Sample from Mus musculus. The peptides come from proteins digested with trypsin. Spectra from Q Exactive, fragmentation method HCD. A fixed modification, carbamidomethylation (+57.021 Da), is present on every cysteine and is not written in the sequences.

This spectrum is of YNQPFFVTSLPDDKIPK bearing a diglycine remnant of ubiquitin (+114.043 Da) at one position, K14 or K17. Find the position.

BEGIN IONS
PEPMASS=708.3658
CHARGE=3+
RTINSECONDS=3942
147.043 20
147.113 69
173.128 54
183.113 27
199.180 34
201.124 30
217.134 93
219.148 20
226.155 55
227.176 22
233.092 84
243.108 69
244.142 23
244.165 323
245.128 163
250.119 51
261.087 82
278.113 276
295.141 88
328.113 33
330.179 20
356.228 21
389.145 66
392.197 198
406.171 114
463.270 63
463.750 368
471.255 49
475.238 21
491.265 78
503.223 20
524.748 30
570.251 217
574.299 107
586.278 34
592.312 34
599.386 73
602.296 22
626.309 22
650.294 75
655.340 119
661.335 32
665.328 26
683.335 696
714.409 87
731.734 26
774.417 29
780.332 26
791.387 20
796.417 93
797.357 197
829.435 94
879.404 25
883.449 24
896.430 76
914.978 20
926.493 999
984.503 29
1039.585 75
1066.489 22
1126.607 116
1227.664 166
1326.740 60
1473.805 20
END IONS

K14 accounts for y(1)+ at 147.113 and y(2)+ at 244.165, which K17 cannot do. The site is K14, that is, YNQPFFVTSLPDDK(+114.04)IPK.

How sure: very strong
Peak labels:
147.113 → y(1)+
244.165 → y(2)+
599.386 → y(4)+
714.409 → y(5)+
829.435 → y(6)+
926.493 → y(7)+
463.750 → y(7)++
1039.585 → y(8)+
1126.607 → y(9)+
1227.664 → y(10)+
1326.740 → y(11)+
1473.805 → y(12)+
278.113 → b(2)+
406.171 → b(3)+
503.223 → b(4)+
650.294 → b(5)+
797.357 → b(6)+
896.430 → b(7)+
226.155 → y(2)-H2O+
914.978 → y(15)-NH3++
261.087 → b(2)-NH3+
389.145 → b(3)-NH3+
780.332 → b(6)-NH3+
879.404 → b(7)-NH3+
1066.489 → b(9)-H2O+
250.119 → a(2)+
173.128 → internal-VT-CO
183.113 → internal-VT-H2O
201.124 → internal-VT
217.134 → internal-PF-CO
243.108 → internal-NQ
245.128 → internal-PF
295.141 → internal-FF
328.113 → internal-PDD
356.228 → internal-K(+114.04)I
392.197 → internal-PFF
471.255 → internal-DK(+114.04)I
491.265 → internal-PFFV
570.251 → internal-PDDK(+114.04)
586.278 → internal-DDK(+114.04)I
592.312 → internal-PFFVT
683.335 → internal-PDDK(+114.04)I